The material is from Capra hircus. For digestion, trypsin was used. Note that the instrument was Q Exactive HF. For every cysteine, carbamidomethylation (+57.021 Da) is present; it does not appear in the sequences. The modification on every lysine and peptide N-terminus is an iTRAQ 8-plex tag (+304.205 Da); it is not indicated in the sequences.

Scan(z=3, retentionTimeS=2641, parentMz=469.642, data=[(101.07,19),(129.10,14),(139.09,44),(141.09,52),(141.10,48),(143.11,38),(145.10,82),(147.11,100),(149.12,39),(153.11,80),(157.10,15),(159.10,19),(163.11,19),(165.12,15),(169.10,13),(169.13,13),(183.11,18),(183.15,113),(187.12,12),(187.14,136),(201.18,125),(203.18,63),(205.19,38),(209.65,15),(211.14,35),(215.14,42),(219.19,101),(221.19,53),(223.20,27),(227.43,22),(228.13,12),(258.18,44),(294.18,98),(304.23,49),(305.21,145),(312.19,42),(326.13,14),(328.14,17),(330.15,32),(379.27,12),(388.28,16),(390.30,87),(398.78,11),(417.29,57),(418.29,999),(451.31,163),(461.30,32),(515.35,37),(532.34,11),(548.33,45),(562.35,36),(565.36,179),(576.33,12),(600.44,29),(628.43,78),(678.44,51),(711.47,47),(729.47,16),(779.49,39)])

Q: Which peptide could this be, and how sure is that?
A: LPITLNK
How sure: high, 90%
Alternative assignments: IPLTINK (very low, 10%)
I/L variants: identical fragment masses.

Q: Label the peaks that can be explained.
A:
183.15: PI-CO internal
211.14: PI internal
228.13: LN internal
294.18: PIT-H2O internal
305.21: whole tag
312.19: PIT internal
390.30: a1
418.29: b1
451.31: y1
515.35: b2
548.33: y2-NH3
565.36: y2
600.44: a3
628.43: b3
678.44: y3
711.47: b4-H2O
729.47: b4
779.49: y4

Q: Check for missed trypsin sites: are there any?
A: No missed sites.

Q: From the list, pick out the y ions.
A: y1, y2, y3 and y4.